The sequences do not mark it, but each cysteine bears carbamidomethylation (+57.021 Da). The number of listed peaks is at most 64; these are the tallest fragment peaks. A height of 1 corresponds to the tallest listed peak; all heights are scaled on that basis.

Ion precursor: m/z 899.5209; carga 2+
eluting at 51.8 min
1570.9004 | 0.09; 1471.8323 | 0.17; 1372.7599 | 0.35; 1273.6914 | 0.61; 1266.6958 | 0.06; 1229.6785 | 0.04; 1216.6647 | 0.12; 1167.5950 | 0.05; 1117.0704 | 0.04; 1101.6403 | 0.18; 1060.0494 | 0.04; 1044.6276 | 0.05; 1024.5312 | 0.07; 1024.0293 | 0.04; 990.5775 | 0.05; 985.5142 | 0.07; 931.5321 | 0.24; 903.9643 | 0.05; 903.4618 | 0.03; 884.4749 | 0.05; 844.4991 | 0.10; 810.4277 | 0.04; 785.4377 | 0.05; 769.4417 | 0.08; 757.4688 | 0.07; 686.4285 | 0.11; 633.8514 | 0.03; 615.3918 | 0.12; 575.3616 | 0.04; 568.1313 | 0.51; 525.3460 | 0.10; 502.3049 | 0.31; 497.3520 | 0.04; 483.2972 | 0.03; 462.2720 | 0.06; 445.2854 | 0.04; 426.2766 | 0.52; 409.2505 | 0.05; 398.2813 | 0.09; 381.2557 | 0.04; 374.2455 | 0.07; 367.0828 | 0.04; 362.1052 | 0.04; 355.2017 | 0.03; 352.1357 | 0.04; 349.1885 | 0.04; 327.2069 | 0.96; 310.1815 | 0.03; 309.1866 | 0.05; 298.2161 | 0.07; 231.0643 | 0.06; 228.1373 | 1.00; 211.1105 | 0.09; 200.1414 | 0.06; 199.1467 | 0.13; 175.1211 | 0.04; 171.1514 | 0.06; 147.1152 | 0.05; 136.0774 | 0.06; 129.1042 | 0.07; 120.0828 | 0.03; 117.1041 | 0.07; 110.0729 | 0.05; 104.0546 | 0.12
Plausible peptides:
* VQVVVGDGLSSAAIGANIK, 0.99
Mods: none
Molecular formula: C78H136N22O26
Calculated mass: 1796.9996 Da
Share of listed intensity explained: 74%
Backbone bonds with an ion: 16 of 18
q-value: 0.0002
Protein match: Ethanolamine ammonia-lyase small subunit (eutC, A0AAW9JZT4)
Observed mass: 1797.027 Da
Order not fixed by the main ion series: V1-Q2, N17-I18
Peak labels:
  147.1152 y1
  374.2455 y3
  445.2854 y4
  502.3049 y5
  615.3918 y6
  686.4285 y7
  757.4688 y8
  844.4991 y9
  931.5321 y10
  1044.6276 y11
  1101.6403 y12
  1216.6647 y13
  1273.6914 y14
  1372.7599 y15
  1471.8323 y16
  1570.9004 y17
  228.1373 b2
  327.2069 b3
  426.2766 b4
  525.3460 b5
  129.1042 y1-18
  211.1105 b2-17
  310.1815 b3-17
  409.2505 b4-17
  200.1414 a2
  398.2813 a4
  497.3520 a5
  171.1514 internal-VV-28
  199.1467 internal-VV
  298.2161 internal-VVV

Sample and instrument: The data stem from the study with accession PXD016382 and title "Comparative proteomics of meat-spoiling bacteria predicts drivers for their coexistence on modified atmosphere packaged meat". Sample details: material: bacterial cells; medium: meat simulation medium; time: exponential growth phase. Proteins were subjected to digestion with trypsin. Spectra were recorded on Q Exactive HF-X using HCD fragmentation.